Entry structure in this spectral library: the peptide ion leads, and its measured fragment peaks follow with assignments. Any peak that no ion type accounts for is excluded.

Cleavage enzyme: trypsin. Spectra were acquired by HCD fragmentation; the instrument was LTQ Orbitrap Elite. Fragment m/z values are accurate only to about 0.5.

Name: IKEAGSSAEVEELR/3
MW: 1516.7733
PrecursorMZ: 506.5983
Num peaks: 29
175.11 192 y1
242.24 63 b2
288.17 315 y2
323.28 196 y5 2+
328.37 114 b7-H2O 2+
371.24 60 b3
414.28 84 a4 or y7-H2O 2+
417.30 380 y3
418.22 132 y3 13C
423.26 85 y7 2+
437.29 134 b9 2+
528.33 130 y4-H2O
546.32 999 y4
547.36 251 y4 13C
586.37 90 b6
645.42 818 y5
646.38 232 y5 13C
655.41 88 b7-H2O
673.38 140 b7
726.40 63 b8-H2O
744.41 217 b8
745.34 117 b8 13C
756.42 153 y6-H2O
774.45 426 y6
775.45 151 y6 13C
845.50 97 y7
855.47 68 b9-H2O
873.45 349 b9
874.44 146 b9 13C
Estimated probability: 99%

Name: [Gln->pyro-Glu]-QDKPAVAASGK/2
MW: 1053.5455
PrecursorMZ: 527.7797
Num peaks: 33
129.07 960 y1-H2O
147.17 123 y1
186.07 45 y2-H2O
204.19 150 y2
291.21 180 y3
337.18 188 b3-H2O
350.85 181 y8 2+
355.17 96 b3
362.19 153 y4
363.15 27 y4 13C
415.01 210 y9 2+
433.31 394 y5
452.27 74 b4
453.34 29 b4 13C
518.95 388 parent-H2O 2+
523.28 86 b5
532.35 135 y6
533.34 48 y6 13C
594.32 88 a6
603.40 152 y7
622.33 130 b6
623.34 47 b6 13C
665.38 31 a7
682.44 41 y8-H2O
693.40 57 b7
694.33 26 b7 13C
700.46 999 y8
701.45 308 y8 13C
764.40 66 b8
765.33 24 b8 13C
851.43 26 b9
908.49 38 b10
926.51 31 y10-NH3
Estimated probability: 99%

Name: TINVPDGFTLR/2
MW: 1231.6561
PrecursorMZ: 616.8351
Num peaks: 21
175.11 26 y1
187.17 490 a2
215.16 187 b2
329.21 486 b3
389.24 12 y3
400.25 80 a4
403.35 113 y7 2+
428.24 81 b4
429.14 15 b4 13C
593.41 160 y5
594.36 34 y5 13C
708.44 37 y6
709.45 12 y6 13C
805.48 999 y7
806.49 352 y7 13C
904.57 74 y8
905.56 29 y8 13C
1001.60 25 y9-NH3
1002.63 11 y9-NH3 13C
1018.57 351 y9
1019.56 161 y9 13C
Estimated probability: 99%

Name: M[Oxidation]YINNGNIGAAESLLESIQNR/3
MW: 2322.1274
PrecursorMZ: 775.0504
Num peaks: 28
175.12 157 y1
289.13 172 y2
417.23 347 y3
424.24 203 b3
497.20 362 b9 2+
530.25 257 y4
532.86 487 b10 2+
538.18 140 b4
617.34 705 y5
618.38 228 y5 13C
633.01 186 b12 2+
667.55 166 b13-H2O 2+
728.37 125 y6-H2O
746.45 999 y6
747.40 494 y6 13C
806.34 135 b7-NH3
823.35 204 b7
859.50 892 y7
860.53 488 y7 13C
936.53 301 b8
937.46 115 b8 13C
972.64 279 y8
973.64 117 y8 13C
993.62 115 b9
1059.59 295 y9
1060.64 200 y9 13C
1064.56 119 b10
1188.63 129 y10
Estimated probability: 99%